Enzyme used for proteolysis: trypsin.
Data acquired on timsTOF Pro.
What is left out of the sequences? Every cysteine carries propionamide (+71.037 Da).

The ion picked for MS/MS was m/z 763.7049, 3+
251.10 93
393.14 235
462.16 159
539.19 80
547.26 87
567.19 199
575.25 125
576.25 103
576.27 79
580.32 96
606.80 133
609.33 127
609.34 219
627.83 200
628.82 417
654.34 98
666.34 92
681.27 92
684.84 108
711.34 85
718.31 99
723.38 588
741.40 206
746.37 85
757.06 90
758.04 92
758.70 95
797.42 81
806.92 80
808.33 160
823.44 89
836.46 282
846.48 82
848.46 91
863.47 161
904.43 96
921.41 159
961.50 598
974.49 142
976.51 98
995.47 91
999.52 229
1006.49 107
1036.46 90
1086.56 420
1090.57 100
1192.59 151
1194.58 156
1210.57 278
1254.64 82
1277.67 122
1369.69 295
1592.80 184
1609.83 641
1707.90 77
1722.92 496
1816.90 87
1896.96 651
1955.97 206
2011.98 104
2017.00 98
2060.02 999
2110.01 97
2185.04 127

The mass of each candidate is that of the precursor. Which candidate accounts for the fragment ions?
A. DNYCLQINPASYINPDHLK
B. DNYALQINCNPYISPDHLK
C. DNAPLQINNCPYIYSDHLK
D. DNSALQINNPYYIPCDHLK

The answer is A, DNYCLQINPASYINPDHLK.

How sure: 99%
Identified fragments: 251.10 internal-SY; 393.14 b3; 539.19 a4; 567.19 b4; 609.34 y5; 627.83 y11^2; 684.84 y12^2; 723.38 y6; 741.40 y13^2; 758.04 parent-NH3^3; 808.33 b6; 836.46 y7; 921.41 b7; 999.52 y8; 1086.56 y9; 1254.64 y11; 1592.80 y14-NH3; 1609.83 y14; 1722.92 y15; 1896.96 y16; 2060.02 y17